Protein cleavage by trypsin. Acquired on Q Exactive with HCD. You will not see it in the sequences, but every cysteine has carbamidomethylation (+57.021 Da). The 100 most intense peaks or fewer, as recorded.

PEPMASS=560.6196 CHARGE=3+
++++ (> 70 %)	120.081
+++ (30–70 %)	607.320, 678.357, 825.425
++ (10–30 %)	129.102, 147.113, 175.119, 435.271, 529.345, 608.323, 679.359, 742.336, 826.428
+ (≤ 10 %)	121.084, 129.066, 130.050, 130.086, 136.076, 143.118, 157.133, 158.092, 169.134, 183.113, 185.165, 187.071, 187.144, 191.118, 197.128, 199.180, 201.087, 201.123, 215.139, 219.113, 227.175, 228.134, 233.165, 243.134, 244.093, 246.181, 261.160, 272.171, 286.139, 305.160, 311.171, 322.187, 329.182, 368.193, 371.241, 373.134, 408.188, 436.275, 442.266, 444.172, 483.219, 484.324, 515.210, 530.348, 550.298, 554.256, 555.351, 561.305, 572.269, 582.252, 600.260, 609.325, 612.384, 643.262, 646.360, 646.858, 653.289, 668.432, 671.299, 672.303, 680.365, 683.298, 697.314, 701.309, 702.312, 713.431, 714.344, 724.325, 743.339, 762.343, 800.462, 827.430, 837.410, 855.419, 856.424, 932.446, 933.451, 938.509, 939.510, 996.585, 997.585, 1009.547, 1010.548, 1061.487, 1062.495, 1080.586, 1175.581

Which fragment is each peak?
| m/z | ion |
|---|---|
| 175.119 | y1 |
| 322.187 | y2 |
| 435.271 | y3 |
| 550.298 | y4 |
| 607.320 | y5 |
| 678.357 | y6 |
| 825.425 | y7 |
| 938.509 | y8 |
| 1009.547 | y9 |
| 1080.586 | y10 |
| 129.066 | b2 |
| 228.134 | b3 |
| 600.260 | b7 |
| 671.299 | b8 |
| 742.336 | b9 |
| 855.419 | b10 |
| 158.092 | y1-NH3 |
| 305.160 | y2-NH3 |
| 582.252 | b7-H2O |
| 653.289 | b8-H2O |
| 724.325 | b9-H2O |
| 837.410 | b10-H2O |
| 572.269 | a7 |
| 714.344 | a9 |
| 827.430 | a10 |
| 187.071 | internal-GE |
| 191.118 | internal-FA-CO |
| 201.087 | internal-EA |
| 219.113 | internal-FA |
| 233.165 | internal-LF-CO |
| 244.093 | internal-GGE |
| 261.160 | internal-LF |
| 286.139 | internal-GDL |
| 373.134 | internal-GGEE |
| 120.081 | F immonium |
| 121.084 | F immonium 13C |
| 436.275 | y3 13C |
| 608.323 | y5 13C |
| 609.325 | y5 13C2 |
| 672.303 | b8 13C |
| 679.359 | y6 13C |
| 680.365 | y6 13C2 |
| 743.339 | b9 13C |
| 826.428 | y7 13C |
| 856.424 | b10 13C |
| 939.510 | y8 13C |
| 1010.548 | y9 13C |

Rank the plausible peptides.
AGVGGEEAALFAGDLFR
Confidence: 99%